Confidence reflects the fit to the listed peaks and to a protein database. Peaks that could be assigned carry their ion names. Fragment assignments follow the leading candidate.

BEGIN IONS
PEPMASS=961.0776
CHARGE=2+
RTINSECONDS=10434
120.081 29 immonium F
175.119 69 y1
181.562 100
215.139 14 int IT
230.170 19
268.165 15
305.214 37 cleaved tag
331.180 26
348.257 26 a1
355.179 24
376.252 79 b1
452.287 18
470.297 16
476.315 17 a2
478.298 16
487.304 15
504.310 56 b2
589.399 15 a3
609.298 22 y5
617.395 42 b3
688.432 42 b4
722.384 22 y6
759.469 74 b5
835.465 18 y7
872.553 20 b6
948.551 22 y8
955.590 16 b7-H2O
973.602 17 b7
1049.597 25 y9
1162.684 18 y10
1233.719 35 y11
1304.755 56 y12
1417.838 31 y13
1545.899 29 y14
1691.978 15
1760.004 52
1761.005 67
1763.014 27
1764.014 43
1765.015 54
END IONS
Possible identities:
* [+304.2071]-AQLAAITLIIGTFER (confidence 0.99)
Modified residues: a TMTpro tag on the N-terminus
Calculated monoisotopic mass: 1920.1369 Da
Error: +2.0 ppm
Explained intensity: 62%
Bond coverage: 11 of 14
From protein: Vacuolar protein sorting-associated protein 35 (VPS35, Q96QK1)
Precursor neutral mass: 1920.141 Da

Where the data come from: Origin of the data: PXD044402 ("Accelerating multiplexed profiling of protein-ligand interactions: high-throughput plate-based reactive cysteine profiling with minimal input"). This one is from Homo sapiens. Experimental condition: strain: HEK293T; material: cell lysate; extract: DBIA-labelled cysteine peptides, streptavidin enrichment. The peptides result from digestion with trypsin. Fragmentation: HCD; instrument: Orbitrap Eclipse.